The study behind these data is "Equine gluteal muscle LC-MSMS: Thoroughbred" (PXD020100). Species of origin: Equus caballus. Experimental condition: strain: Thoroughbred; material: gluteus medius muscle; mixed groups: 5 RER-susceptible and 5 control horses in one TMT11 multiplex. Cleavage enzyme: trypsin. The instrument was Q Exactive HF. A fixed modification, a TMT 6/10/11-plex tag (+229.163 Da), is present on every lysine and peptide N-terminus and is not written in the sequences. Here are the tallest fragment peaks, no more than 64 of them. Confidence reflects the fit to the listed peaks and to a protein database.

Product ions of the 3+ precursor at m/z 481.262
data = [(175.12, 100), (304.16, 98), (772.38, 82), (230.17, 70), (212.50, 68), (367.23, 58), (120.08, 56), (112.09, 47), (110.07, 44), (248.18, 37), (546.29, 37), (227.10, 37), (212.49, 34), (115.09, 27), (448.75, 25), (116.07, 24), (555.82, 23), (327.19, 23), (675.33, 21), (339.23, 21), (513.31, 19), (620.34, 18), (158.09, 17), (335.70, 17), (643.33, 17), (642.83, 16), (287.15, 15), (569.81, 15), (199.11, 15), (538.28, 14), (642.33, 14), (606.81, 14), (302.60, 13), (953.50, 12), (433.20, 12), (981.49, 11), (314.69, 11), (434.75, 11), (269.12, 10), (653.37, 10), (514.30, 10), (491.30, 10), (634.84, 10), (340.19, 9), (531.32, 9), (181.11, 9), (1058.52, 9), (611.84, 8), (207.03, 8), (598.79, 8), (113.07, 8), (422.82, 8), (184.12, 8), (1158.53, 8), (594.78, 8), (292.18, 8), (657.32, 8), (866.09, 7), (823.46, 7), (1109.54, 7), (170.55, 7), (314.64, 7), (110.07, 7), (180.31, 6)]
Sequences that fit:
1. HFRPELEER 0.99
Modified residues: only the fixed ones | Formula: C61[13C]4H101N18[15N]O18 | Calculated monoisotopic mass: 1440.7677 Da | Backbone bonds with an ion: 8 of 8 | Species: Equus caballus | Neutral mass: 1440.764 Da | Order not fixed by the main ion series: none
Explained peaks:
- 110.07: imm H
- 112.09: imm R-NH3
- 120.08: imm F
- 158.09: y1-NH3
- 175.12: y1
- 184.12: b1++
- 199.11: internal PE-CO
- 227.10: internal PE
- 230.17: tag ion
- 304.16: y2
- 327.19: b3-NH3++
- 335.70: b3++
- 339.23: a1
- 340.19: internal PEL
- 367.23: b1
- 433.20: y3
- 448.75: b5++
- 514.30: b2
- 538.28: y8++
- 546.29: y4
- 569.81: b7++
- 653.37: b3-NH3
- 657.32: y5-H2O
- 675.33: y5
- 772.38: y6
- 1058.52: y8-NH3